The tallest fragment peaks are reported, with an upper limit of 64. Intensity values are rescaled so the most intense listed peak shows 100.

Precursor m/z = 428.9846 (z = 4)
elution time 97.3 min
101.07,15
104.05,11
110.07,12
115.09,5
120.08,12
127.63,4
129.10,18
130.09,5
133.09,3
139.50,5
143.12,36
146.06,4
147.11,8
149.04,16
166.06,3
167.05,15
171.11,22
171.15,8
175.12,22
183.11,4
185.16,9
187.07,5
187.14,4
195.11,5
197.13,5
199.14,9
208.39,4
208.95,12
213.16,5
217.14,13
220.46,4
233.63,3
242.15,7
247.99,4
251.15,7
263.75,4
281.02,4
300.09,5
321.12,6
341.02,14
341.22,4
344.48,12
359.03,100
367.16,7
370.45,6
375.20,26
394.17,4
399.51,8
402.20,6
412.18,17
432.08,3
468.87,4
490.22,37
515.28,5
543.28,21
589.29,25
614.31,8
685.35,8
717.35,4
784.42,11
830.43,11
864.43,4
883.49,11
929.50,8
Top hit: KGDEIAAVVLQVDAER
How sure: 99%
Matched intensity: 33%
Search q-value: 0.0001
Source protein: Small ribosomal subunit protein bS1 (rpsA, P0AG69)
Location: 411-426
Observed mass: 1711.909 Da
Annotation: 101.07 -> imm Q; 175.12 -> y1; 242.15 -> internal AAV; 341.22 -> internal VLQ; 375.20 -> y3; 412.18 -> b4-H2O; 490.22 -> y4; 543.28 -> b5; 589.29 -> y5; 614.31 -> b6; 685.35 -> b7; 717.35 -> y6; 784.42 -> b8; 830.43 -> y7; 883.49 -> b9; 929.50 -> y8

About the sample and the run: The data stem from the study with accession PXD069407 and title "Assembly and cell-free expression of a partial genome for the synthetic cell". Sample conditions: material: cell-free expression reaction (PURE system); time: 16 h at 37 °C; extract: tryptic digest. The digesting enzyme was trypsin. The measurements were made on Q Exactive.